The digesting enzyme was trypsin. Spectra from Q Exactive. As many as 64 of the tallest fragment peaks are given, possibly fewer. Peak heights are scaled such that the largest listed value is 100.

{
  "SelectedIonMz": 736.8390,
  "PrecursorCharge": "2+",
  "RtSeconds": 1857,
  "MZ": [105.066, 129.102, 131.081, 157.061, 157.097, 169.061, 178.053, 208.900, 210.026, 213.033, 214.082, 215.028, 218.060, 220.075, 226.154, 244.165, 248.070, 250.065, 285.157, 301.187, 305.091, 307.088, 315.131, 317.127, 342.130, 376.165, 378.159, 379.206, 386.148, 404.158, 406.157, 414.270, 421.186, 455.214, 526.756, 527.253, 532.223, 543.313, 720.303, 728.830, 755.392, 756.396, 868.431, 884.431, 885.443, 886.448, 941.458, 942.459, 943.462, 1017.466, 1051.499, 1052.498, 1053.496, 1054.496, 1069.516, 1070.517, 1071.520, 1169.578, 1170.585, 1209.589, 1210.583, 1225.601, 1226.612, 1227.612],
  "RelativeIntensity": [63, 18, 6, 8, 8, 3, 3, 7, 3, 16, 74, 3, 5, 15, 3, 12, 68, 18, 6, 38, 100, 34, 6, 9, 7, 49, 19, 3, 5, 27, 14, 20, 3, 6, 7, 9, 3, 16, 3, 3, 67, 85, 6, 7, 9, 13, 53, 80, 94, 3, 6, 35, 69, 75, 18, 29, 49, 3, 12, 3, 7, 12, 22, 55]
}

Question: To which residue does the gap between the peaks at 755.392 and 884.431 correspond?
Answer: Gap 129.039: glutamate (E), residue mass 129.043.

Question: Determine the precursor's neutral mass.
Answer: From (m/z − 1.00728) × 2 we get 1471.663 Da.

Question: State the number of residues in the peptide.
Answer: 14 residues.

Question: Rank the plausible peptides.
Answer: SC(+57.02)GVQGEPDELGPK
Est. probability: 99%
Runners-up: none in contention

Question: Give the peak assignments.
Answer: y1-H2O = 129.102, a2 = 220.075, y2-H2O = 226.154, y2 = 244.165, b2 = 248.070, GVQ internal = 285.157, y3 = 301.187, b3 = 305.091, QGE internal = 315.131, C(+57.02)GV internal = 317.127, EPD internal = 342.130, a4 = 376.165, b4-H2O = 386.148, b4 = 404.158, y4 = 414.270, PDEL internal = 455.214, b5 = 532.223, y5 = 543.313, y7 = 755.392, y8 = 884.431, y9 = 941.458, y10-H2O = 1051.499, y10 = 1069.516, y12 = 1225.601

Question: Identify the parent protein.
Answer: Luciferase-like domain-containing protein (RAM_11815, A0A9R0NUG8), residues 211 to 224.

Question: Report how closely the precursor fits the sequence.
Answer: The computed m/z is 736.8379; the error is therefore +1.5 ppm.

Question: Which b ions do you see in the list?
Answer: b2, b3, b4 and b5.

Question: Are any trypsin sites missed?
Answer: There are none.